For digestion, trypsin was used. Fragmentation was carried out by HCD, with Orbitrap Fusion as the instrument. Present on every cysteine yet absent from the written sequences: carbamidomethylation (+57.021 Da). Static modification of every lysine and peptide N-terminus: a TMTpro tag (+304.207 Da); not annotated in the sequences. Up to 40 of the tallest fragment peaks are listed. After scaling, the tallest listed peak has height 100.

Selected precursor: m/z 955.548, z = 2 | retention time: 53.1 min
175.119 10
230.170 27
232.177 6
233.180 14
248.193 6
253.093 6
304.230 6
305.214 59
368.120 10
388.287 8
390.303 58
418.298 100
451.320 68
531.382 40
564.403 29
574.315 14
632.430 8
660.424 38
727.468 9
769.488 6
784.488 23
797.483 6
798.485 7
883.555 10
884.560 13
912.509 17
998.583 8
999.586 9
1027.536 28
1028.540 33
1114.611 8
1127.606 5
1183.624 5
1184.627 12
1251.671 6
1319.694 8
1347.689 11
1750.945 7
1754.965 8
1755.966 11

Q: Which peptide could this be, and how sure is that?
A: ILEHDDVGYLK, probability 99%

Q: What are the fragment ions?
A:
* 451.32 = y1
* 564.40 = y2
* 727.47 = y3
* 784.49 = y4
* 883.56 = y5
* 998.58 = y6
* 418.30 = b1
* 531.38 = b2
* 660.42 = b3
* 797.48 = b4
* 912.51 = b5
* 1027.54 = b6
* 1183.62 = b8
* 390.30 = a1
* 632.43 = a3
* 769.49 = a4
* 253.09 = int(HD)
* 368.12 = int(HDD)
* 305.21 = tag ion
* 999.59 = y6+i
* 1028.54 = b6+i

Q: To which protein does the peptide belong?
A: Ganglioside-induced differentiation-associated protein 1-like 1 (Gdap1l1, B4F774), residues 228 to 238.

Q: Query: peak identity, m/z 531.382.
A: The identity of the m/z 531.382 peak is b2: the first 2 residues (IL), charge 1+.